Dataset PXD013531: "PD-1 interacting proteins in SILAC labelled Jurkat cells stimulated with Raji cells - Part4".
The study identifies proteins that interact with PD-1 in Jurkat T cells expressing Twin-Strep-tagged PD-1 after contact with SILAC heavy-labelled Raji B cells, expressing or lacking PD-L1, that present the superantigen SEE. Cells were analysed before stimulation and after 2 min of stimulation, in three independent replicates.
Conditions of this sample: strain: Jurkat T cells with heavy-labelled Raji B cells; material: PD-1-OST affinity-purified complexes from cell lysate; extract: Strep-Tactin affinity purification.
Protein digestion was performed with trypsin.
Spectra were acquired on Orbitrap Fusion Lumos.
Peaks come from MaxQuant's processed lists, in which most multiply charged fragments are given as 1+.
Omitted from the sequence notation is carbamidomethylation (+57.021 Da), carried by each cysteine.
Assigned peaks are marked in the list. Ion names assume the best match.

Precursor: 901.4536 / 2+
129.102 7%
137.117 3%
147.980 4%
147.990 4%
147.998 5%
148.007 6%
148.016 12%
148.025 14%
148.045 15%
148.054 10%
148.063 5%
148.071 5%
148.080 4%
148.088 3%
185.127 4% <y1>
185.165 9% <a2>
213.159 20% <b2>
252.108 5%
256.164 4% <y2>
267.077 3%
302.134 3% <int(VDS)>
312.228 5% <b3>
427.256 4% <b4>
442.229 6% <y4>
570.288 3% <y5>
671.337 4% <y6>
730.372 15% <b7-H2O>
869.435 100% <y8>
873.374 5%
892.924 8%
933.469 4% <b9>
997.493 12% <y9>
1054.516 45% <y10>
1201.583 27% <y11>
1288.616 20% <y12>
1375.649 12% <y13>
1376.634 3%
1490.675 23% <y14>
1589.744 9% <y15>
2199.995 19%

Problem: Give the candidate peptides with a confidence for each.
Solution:
1. VLVDSSFGQPTTQGEAR[Label:13C(6)15N(4)] 99%

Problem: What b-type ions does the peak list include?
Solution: b2, b3, b4 and b9.